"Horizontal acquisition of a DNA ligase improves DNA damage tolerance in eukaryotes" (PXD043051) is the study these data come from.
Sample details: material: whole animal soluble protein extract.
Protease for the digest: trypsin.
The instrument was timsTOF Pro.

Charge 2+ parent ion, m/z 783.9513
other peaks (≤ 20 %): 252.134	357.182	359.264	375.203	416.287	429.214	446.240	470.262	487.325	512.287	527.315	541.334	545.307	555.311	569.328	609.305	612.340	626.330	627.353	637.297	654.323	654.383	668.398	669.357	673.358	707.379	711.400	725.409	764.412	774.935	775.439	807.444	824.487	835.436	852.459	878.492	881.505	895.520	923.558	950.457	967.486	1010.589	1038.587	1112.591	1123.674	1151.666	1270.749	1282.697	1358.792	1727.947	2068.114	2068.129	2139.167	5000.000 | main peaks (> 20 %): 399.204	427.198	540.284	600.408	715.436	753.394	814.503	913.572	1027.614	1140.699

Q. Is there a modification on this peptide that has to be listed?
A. Affirmative: cyclisation to pyroglutamate on the N-terminus.

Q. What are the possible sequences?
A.
1) [-17.0265]-QPAFLNVVDIAGLVK (99%)

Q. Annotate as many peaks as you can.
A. 814.503 y_8+, 1027.614 y_10+, 399.204 a_4+, 427.198 b_4+, 715.436 y_7+, 753.394 b_7+, 913.572 y_9+, 540.284 b_5+, 1140.699 y_11+, 600.408 y_6+, 654.323 b_6+, 487.325 y_5+, 416.287 y_4+, 512.287 a_5+, 1010.589 y_10-NH3+, 252.134 a_3+, 852.459 b_8+, 375.203 int(FLN), 775.439 precursor-NH3++, 1123.674 y_11-NH3+, 1270.749 y_12-NH3+, 1358.792 y_13+, 967.486 b_9+, 835.436 b_8-NH3+, 626.330 a_6+, 359.264 y_3+, 446.240 int(AFLN), 637.297 b_6-NH3+, 950.457 b_9-NH3+

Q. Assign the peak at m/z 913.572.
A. Peak at m/z 913.572, assigned y_9+: the last 9 residues (VVDIAGLVK), charge 1+.

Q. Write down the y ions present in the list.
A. y3, y4, y5, y6, y7, y8, y9, y10, y11 and y13.